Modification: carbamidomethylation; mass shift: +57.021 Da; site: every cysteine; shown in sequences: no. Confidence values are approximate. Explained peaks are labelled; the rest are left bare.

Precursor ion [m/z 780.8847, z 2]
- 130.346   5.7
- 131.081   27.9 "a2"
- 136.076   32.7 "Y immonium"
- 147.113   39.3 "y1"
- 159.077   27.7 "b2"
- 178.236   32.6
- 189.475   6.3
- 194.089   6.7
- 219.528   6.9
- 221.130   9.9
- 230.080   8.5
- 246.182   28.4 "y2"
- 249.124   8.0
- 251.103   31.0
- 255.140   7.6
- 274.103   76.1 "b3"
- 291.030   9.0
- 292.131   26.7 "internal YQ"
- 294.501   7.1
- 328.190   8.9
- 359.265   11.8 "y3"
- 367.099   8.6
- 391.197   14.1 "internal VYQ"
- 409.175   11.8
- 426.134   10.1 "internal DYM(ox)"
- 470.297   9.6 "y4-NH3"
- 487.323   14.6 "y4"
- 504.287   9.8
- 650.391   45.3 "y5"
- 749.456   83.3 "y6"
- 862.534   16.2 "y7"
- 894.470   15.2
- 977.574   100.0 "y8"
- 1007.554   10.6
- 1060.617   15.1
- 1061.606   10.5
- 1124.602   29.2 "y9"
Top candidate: SADYM(ox)DIVYQIVK
Reliability: confident
Monoisotopic mass: 1559.7541 Da
Precursor error: +0.4 ppm
Cleavages seen: 11 of 12
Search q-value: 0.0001
Protein match: procollagen-lysine 5-dioxygenase (LOC113495745, A0A7E5VQ53)
Residues: 456-468
Organism: Trichoplusia ni
Measured neutral mass: 1559.755 Da
Stretches of unproven order: S1-A2

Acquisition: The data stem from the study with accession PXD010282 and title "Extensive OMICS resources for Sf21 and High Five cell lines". The study covers Spodoptera frugiperda and Trichoplusia ni. Sample details: strain: High Five; material: cells; extract: tryptic peptides, high pH reversed-phase prefractionated; method: MaxQuant Andromeda peak list, HCD FTMS. Protease for the digest: trypsin. These are deconvoluted peaks, so an ion of higher charge, the precursor included, can appear at its 1+ m/z.